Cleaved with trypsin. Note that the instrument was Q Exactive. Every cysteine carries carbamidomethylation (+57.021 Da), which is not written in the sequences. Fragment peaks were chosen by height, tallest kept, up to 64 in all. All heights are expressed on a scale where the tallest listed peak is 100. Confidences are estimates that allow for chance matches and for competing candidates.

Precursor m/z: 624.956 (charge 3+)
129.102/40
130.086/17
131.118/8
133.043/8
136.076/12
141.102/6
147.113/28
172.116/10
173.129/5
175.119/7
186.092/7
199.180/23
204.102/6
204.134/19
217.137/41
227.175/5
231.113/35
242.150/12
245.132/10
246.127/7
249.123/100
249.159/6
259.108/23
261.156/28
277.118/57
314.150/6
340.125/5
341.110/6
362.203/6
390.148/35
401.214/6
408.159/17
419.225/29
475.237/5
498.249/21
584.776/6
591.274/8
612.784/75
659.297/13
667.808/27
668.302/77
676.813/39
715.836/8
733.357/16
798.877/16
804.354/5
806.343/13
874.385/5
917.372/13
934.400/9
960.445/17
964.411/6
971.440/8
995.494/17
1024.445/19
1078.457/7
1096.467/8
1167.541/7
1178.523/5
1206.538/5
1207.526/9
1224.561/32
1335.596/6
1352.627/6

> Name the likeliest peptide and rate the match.
#1 EFMIQGGDFTRGDGTGGK | 99%

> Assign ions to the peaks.
y1	147.113
y2	204.134
y3	261.156
y4	362.203
y5	419.225
y7	591.274
y10	995.494
y10++	498.249
y12	1167.541
y13	1224.561
y13++	612.784
y14	1352.627
y14++	676.813
y15++	733.357
y16++	798.877
b2	277.118
b3	408.159
y1-H2O	129.102
y1-NH3	130.086
y5-H2O	401.214
y13-NH3	1207.526
y14-NH3	1335.596
y14-H2O++	667.808
y14-NH3++	668.302
b2-H2O	259.108
b3-H2O	390.148
a2	249.123
MI-CO internal	217.137
IQ internal	242.150
MI internal	245.132